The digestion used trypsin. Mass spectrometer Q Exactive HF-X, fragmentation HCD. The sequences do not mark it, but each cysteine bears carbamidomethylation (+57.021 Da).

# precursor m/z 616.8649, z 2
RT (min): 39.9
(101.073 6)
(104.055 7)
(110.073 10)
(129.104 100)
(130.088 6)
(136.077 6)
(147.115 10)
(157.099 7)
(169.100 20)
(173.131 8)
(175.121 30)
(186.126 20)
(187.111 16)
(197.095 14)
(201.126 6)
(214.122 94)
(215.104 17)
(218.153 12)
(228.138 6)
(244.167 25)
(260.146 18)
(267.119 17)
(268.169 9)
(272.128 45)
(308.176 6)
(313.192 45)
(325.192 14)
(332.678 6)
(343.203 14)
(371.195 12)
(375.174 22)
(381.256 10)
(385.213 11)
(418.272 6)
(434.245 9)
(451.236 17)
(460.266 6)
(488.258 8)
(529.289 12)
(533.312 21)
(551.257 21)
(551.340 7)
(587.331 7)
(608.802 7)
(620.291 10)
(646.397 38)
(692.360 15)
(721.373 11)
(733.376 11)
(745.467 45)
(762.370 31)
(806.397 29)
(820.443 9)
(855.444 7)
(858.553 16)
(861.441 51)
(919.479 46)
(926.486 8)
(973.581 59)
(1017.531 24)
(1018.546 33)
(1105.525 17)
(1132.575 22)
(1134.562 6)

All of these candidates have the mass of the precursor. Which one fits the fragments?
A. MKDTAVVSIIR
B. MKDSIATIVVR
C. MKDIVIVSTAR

Candidate C: MKDIVIVSTAR. Count of matched b and y ions: 6 for A, 6 for B and 11 for C.

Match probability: 99%
Peak annotations:
imm(M)	104.055
y1	175.121
b2	260.146
b3	375.174
y4	434.245
a4	460.266
b4	488.258
y5	533.312
y10++	551.340
b5	587.331
y6	646.397
y7	745.467
y8	858.553
y9	973.581